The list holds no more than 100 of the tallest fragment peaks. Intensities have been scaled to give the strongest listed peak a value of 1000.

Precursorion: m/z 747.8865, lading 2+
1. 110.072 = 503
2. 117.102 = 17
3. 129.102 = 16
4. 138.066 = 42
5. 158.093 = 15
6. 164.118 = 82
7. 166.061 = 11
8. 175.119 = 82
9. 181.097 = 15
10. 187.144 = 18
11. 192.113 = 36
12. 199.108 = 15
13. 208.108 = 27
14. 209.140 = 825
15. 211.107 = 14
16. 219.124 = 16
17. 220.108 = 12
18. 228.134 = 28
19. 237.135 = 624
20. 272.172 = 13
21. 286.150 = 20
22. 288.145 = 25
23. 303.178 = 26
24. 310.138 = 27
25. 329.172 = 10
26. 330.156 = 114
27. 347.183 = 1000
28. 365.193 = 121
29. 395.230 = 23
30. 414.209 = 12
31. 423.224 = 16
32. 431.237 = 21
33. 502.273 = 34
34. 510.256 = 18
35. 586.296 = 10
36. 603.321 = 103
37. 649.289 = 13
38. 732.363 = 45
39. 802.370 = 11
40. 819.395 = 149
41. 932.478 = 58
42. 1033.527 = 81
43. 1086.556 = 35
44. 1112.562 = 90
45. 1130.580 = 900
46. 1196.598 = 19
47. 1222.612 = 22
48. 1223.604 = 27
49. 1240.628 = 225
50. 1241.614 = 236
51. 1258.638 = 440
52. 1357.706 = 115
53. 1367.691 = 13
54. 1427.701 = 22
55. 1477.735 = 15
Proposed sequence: HVQPTLSETAQQR
Match confidence: near certain
Precursor error: -0.1 ppm
Order not shown by the fragments: none
Identified fragments:
110.072,immonium H
158.093,y1-NH3+
175.119,y1+
181.097,PT-H2O internal
199.108,PT internal
209.140,a2+
219.124,b2-H2O+
228.134,VQ internal
237.135,b2+
286.150,y2-NH3+
303.178,y2+
347.183,b3-H2O+
365.193,b3+
414.209,y3-NH3+
431.237,y3+
502.273,y4+
586.296,y5-NH3+
603.321,y5+
732.363,y6+
802.370,y7-NH3+
819.395,y7+
932.478,y8+
1033.527,y9+
1112.562,y10-H2O+
1130.580,y10+
1240.628,y11-H2O+
1241.614,y11-NH3+
1258.638,y11+
1357.706,y12+

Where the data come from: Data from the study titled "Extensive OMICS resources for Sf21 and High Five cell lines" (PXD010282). Species listed for the study: Spodoptera frugiperda and Trichoplusia ni. Conditions of this sample: strain: Sf21; material: cells; extract: tryptic peptides, high pH reversed-phase prefractionated; method: MaxQuant Andromeda peak list, HCD FTMS. Cleaved with trypsin. Fragments with a clear isotope pattern were recalculated as singly charged ions.